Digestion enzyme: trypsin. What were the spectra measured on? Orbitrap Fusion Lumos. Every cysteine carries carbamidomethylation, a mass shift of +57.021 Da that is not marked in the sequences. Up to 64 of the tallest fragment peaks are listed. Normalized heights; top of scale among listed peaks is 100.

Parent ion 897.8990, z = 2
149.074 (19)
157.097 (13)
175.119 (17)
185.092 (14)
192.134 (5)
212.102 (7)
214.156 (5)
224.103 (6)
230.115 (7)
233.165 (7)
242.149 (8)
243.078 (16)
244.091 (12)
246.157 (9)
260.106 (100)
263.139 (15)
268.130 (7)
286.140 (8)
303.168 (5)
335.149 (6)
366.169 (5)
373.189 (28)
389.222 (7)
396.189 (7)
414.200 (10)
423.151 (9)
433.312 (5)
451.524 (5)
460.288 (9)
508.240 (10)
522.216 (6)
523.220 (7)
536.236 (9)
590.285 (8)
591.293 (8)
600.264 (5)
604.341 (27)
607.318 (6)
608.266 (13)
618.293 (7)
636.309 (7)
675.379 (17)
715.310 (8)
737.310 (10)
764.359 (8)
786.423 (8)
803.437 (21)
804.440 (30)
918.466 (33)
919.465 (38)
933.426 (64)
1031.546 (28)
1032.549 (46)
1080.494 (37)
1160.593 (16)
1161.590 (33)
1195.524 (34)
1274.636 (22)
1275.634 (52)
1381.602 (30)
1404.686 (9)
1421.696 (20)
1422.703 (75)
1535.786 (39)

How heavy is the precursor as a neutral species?
Computed: 1793.783 Da. Method: (m/z − 1.00728) × 2.

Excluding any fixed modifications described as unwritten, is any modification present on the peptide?
No modification to report.

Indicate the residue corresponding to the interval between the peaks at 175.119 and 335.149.
Here the gap is 160.030, a match for cysteine (C) with carbamidomethylation with its residue mass of 160.031.

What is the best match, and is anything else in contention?
SPTQWDFPVELCCR
Reliability: 0.99

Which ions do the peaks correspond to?
157.10: a2
175.12: y1
185.09: b2
268.13: b3-H2O
286.14: b3
335.15: y2
396.19: b4-H2O
414.20: b4
608.27: y4
715.31: b6
737.31: y5
933.43: y7
1080.49: y8
1195.52: y9
1381.60: y10